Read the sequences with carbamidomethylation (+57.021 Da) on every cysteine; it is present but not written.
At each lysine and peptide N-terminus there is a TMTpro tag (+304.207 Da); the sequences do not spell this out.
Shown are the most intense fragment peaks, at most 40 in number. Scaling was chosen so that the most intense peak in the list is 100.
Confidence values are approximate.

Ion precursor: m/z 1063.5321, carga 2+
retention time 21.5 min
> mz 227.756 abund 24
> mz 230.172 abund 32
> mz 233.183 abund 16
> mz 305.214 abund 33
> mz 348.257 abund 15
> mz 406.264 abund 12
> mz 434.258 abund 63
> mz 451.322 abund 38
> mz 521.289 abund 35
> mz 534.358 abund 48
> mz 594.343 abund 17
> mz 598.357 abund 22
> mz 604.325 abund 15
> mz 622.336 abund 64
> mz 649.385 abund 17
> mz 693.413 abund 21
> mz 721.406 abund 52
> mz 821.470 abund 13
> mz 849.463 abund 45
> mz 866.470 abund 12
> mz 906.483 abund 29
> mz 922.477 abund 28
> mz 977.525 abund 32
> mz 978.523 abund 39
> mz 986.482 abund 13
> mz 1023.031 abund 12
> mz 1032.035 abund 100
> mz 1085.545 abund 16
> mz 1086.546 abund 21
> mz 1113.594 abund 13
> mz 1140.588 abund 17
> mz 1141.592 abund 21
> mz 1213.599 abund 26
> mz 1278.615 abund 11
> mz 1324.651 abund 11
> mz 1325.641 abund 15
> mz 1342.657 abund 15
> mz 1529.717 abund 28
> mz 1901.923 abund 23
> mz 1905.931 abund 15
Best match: ESTVQGAYGSEDM[Oxidation]K
Chance of being right: 99%
Also possible: none found
Molecular formula: C77[13C]14H146N18[15N]4O33S
Monoisotopic mass: 2125.0494 Da
From protein: General transcription factor IIE subunit 1 (GTF2E1, P29083)
Position in protein: 283-296
Measured neutral mass: 2125.050 Da
Residues whose order the peaks leave open: G9-D12
Peak identities: {"b3": 622.336, "b1": 434.258, "b4": 721.406, "y2-64": 534.358, "b5": 849.463, "b7 M+1": 978.523, "y1": 451.322, "b2": 521.289, "tag ion": 305.214, "b7": 977.525, "b6": 906.483, "y6-64": 922.477, "y9-64": 1213.599, "y2": 598.357, "a4": 693.413, "y7-64 M+1": 1086.546, "b8 M+1": 1141.592, "b8": 1140.588, "a3": 594.343, "y3-64": 649.385, "y7-64": 1085.545, "b3-18": 604.325, "y6": 986.482, "a5": 821.470, "a1": 406.264}

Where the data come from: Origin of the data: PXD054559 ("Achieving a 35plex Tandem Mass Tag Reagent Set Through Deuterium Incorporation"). Organism: Homo sapiens. The sample: material: cells. Proteolysis: trypsin. Precursor fragmentation: HCD.